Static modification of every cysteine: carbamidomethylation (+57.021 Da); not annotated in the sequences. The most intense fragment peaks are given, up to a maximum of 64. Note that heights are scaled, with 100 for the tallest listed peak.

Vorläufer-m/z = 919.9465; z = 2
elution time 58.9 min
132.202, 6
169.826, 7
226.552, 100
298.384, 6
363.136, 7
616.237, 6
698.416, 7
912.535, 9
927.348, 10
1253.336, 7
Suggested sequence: LVDEKILTPGDNYNTM[+15.9949]
P(correct): 0.55
Peak annotations: y8 at 927.348 | b6 at 698.416 | b8 at 912.535 | y3-H2O at 363.136

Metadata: Recorded for this sample: organism: Fervidobacterium sp; strain: DSM 21710; genome: CP126500. Proteins were proteolysed with trypsin. Instrument: Orbitrap Exploris 480.